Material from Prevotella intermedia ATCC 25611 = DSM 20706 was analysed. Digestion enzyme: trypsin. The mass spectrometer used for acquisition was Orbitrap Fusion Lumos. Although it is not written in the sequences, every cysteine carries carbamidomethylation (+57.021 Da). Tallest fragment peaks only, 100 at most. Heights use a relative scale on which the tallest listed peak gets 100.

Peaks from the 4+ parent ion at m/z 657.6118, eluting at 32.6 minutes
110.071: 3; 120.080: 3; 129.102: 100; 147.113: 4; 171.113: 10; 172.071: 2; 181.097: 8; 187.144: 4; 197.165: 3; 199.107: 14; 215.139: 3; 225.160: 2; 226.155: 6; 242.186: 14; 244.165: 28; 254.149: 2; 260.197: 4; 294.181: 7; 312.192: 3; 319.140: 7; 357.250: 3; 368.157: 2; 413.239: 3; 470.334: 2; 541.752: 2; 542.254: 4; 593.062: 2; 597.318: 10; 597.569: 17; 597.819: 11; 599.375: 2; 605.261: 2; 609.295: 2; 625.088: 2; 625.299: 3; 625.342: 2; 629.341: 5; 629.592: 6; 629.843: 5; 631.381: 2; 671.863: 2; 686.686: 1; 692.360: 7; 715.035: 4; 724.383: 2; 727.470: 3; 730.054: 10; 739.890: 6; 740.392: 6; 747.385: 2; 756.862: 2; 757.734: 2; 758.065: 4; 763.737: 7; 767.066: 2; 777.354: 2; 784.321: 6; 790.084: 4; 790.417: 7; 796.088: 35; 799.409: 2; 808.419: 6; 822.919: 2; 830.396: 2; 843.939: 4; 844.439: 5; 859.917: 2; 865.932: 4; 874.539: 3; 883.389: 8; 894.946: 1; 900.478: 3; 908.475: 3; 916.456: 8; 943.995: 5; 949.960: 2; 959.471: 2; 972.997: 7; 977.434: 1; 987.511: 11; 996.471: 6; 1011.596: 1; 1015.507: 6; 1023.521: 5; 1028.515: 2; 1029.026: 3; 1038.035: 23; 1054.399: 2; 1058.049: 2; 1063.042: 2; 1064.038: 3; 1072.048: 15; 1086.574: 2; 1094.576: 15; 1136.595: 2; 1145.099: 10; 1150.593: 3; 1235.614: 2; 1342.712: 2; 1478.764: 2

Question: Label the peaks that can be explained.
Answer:
* 147.11 = y(1)
* 244.17 = y(2)
* 357.25 = y(3)
* 470.33 = y(4)
* 599.38 = y(5)
* 727.47 = y(6)
* 874.54 = y(7)
* 1011.60 = y(8)
* 1478.76 = y(12)
* 739.89 = y(12)++
* 808.42 = y(13)++
* 843.94 = y(14)++
* 900.48 = y(15)++
* 944.00 = y(16)++
* 987.51 = y(17)++
* 1038.04 = y(18)++
* 692.36 = y(18)+++
* 1094.58 = y(19)++
* 730.05 = y(19)+++
* 1145.10 = y(20)++
* 763.74 = y(20)+++
* 796.09 = y(21)+++
* 597.32 = y(21)++++
* 629.34 = y(22)++++
* 242.19 = b(2)
* 757.73 = b(20)+++
* 129.10 = y(1)-H2O
* 226.16 = y(2)-H2O
* 799.41 = y(13)-H2O++
* 1029.03 = y(18)-H2O++
* 1136.60 = y(20)-NH3++
* 225.16 = b(2)-NH3
* 294.18 = internal PTI-H2O
* 312.19 = internal PTI
* 413.24 = internal PTIT
* 110.07 = immonium H
* 120.08 = immonium F
* 597.57 = y(21)++++ isotope
* 597.82 = y(21)++++ 2nd isotope
* 629.59 = y(22)++++ isotope
* 629.84 = y(22)++++ 2nd isotope
* 740.39 = y(12)++ isotope
* 758.07 = b(20)+++ isotope
* 844.44 = y(14)++ isotope

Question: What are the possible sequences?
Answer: IKPTITSSLAHHESNHFKELLPK [very high]